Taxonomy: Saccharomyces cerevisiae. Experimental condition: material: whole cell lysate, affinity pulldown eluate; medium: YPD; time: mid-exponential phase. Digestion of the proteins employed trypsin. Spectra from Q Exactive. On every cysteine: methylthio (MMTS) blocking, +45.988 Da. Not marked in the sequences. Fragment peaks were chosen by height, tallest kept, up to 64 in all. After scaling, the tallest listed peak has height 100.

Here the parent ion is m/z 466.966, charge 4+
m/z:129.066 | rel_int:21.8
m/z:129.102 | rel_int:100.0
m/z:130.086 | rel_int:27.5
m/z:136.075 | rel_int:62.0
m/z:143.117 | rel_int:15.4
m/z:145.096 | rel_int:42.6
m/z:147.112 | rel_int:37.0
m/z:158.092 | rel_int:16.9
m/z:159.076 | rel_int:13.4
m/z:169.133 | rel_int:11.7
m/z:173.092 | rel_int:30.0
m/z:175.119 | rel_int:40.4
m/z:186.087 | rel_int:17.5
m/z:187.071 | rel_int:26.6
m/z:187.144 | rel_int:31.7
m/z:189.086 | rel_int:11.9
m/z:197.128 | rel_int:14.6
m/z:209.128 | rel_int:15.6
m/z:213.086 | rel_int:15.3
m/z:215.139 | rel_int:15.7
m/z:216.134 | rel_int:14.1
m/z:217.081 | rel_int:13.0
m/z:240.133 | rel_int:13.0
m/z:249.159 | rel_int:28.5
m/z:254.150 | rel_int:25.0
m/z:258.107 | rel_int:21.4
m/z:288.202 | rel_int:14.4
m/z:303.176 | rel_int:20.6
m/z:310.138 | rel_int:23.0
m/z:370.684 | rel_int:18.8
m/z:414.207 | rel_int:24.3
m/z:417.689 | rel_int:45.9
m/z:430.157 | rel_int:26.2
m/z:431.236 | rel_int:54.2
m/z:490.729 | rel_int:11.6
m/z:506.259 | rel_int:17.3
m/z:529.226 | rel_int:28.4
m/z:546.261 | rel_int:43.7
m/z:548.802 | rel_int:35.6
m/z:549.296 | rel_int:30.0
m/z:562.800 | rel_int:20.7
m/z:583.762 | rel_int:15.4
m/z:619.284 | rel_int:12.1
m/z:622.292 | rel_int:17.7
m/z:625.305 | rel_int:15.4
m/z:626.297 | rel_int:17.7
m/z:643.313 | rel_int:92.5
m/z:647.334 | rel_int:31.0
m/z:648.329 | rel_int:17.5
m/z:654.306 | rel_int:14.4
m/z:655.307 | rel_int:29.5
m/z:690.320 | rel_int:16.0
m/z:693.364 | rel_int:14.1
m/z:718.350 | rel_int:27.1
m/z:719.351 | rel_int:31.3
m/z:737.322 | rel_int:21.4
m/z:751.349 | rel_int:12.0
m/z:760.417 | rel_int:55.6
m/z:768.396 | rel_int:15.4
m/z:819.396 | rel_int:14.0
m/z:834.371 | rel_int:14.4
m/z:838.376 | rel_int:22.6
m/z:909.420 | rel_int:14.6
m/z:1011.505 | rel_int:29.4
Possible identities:
1. NAEDVVAGEAASSDHHQK (99%)
PTMs: none; Share of listed intensity explained: 24%; Backbone bonds with an ion: 11 of 17; Precursor neutral mass: 1863.835 Da; Residues whose order the peaks leave open: N1-A2, E3-D4, G8-E9, S13-D14, H15-Q17
Fragment annotation:
mz,ion
129.10,y1-H2O
130.09,y1-NH3
147.11,y1
158.09,a2
186.09,b2
430.16,b4
490.73,y9^2
529.23,b5
549.30,y4
583.76,y11^2
619.28,y12^2
718.35,y14^2
751.35,y6
838.38,y7
909.42,y8